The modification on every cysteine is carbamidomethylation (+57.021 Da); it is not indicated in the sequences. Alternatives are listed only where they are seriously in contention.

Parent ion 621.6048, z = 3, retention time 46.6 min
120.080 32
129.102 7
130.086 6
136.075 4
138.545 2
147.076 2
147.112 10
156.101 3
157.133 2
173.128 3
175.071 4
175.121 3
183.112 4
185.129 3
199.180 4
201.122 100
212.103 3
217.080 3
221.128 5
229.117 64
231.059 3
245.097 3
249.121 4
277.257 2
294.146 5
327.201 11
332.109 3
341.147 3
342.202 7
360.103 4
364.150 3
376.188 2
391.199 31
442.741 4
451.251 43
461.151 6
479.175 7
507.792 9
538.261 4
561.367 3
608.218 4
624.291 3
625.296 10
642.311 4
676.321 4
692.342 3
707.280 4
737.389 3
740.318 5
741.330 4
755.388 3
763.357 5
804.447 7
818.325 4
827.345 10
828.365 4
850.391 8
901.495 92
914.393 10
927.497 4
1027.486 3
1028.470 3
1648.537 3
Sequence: DIFTDDELSSDSFPM[+15.9949]K (confidence 0.99)
Modified residues: oxidation on M15
Chemical formula: C80H119N17O32S
Calculated mass: 1861.7928 Da
Precursor mass error: -0.1 ppm
Bonds covered: 12 of 15
Organism: Caenorhabditis elegans
Precursor neutral mass: 1861.793 Da
Interpreted peaks: F immonium = 120.080 | y1-H2O = 129.102 | y1-NH3 = 130.086 | internal SS-CO = 147.076 | y1 = 147.112 | internal SS = 175.071 | a2 = 201.122 | internal TD = 217.080 | internal FT-CO = 221.128 | b2 = 229.117 | internal DD = 231.059 | internal FT = 249.121 | y2 = 294.146 | y3-CH4SO = 327.201 | internal TDD = 332.109 | internal DDE = 360.103 | internal FTD = 364.150 | b3 = 376.188 | y3 = 391.199 | internal TDDE = 461.151 | internal FTDD = 479.175 | y4 = 538.261 | y5 = 625.296 | y6-CH4SO = 676.321 | b6 = 707.280 | y6 = 740.318 | y7-CH4SO = 763.357 | b7-H2O = 818.325 | y7 = 827.345 | y8-CH4SO = 850.391 | y8 = 914.393 | y9 = 1027.486

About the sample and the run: Organism: Caenorhabditis elegans. Protease used: trypsin. Fragmentation: HCD; instrument: Orbitrap Exploris 480.